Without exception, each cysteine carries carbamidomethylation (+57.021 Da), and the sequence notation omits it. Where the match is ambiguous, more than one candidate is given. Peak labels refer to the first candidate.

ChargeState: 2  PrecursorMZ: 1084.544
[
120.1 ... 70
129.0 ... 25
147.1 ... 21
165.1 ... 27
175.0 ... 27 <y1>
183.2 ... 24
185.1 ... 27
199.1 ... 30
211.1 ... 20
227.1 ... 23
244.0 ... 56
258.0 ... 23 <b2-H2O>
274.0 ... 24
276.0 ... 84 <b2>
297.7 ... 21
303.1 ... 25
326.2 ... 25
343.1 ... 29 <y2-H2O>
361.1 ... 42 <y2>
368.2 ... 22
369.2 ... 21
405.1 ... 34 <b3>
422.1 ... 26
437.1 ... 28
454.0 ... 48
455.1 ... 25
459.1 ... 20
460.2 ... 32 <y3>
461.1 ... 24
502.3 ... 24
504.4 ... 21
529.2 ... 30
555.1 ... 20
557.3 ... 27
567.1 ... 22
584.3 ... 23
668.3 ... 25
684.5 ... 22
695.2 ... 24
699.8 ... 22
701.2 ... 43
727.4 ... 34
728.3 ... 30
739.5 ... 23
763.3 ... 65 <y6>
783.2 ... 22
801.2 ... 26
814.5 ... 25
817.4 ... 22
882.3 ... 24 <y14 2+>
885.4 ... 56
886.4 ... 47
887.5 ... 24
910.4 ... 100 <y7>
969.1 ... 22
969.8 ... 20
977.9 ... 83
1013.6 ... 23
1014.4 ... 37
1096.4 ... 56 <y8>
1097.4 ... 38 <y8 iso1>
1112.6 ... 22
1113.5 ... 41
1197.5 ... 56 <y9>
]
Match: FQEPIDQLTWFTTTVWR
Certainty: high
Elemental formula: C103H146N24O28; Intensity explained: 29%; Backbone bonds with an ion: 9 of 16; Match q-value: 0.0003; Precursor neutral mass: 2167.073 Da; Order not shown by the fragments: F1-Q2, P4-L8

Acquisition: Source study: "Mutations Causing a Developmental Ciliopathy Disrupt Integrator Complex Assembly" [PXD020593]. Species in the dataset: Drosophila melanogaster and Homo sapiens. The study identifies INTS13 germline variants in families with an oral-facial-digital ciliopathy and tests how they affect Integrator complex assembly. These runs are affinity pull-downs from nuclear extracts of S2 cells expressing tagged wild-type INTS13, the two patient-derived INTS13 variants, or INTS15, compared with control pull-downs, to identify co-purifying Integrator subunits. Experimental condition: strain: S2. The enzyme used for digestion was trypsin. Note that the instrument was Orbitrap Fusion. Fragments were measured at unit resolution, so match them within 0.5 m/z.